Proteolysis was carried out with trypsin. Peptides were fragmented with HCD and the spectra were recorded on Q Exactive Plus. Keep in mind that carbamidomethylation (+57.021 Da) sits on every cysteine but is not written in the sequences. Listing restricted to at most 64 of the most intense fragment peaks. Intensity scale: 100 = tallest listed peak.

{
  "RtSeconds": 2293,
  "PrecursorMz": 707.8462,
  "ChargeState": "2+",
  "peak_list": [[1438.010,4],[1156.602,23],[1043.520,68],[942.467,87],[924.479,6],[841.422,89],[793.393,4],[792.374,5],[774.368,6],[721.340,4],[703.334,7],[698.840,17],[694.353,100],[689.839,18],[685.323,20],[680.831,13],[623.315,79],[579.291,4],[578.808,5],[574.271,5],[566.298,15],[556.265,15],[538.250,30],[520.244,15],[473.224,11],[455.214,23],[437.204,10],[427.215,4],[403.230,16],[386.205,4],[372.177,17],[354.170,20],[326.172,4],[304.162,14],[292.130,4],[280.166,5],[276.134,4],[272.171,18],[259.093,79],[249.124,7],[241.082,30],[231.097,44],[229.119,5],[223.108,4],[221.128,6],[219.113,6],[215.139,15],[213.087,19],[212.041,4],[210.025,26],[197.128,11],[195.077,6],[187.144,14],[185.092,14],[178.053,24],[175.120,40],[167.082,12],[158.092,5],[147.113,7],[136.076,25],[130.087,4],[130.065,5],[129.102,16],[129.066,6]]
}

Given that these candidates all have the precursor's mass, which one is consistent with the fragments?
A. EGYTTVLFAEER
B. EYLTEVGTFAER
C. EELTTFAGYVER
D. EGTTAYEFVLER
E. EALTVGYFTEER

C, EELTTFAGYVER. Matched b and y ions: 2 for A, 4 for B, 17 for C, 2 for D and 2 for E.

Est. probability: 99%
Annotated peaks:
* 129.066 = int(AG)
* 136.076 = imm. Y
* 158.092 = y1-NH3
* 175.120 = y1
* 187.144 = int(LT-CO)
* 197.128 = int(LT-H2O)
* 215.139 = int(LT)
* 219.113 = int(FA)
* 221.128 = int(TF-CO)
* 229.119 = int(VE)
* 231.097 = a2
* 241.082 = b2-H2O
* 249.124 = int(TF)
* 259.093 = b2
* 276.134 = int(FAG)
* 292.130 = int(AGY)
* 304.162 = y2
* 354.170 = b3-H2O
* 372.177 = b3
* 386.205 = y3-NH3
* 403.230 = y3
* 455.214 = b4-H2O
* 473.224 = b4
* 556.265 = b5-H2O
* 566.298 = y4
* 574.271 = b5
* 578.808 = y10^2
* 623.315 = y5
* 694.353 = y6
* 698.840 = precursor-H2O^2
* 703.334 = b6-H2O
* 721.340 = b6
* 774.368 = b7-H2O
* 792.374 = b7
* 841.422 = y7
* 942.467 = y8
* 1043.520 = y9
* 1156.602 = y10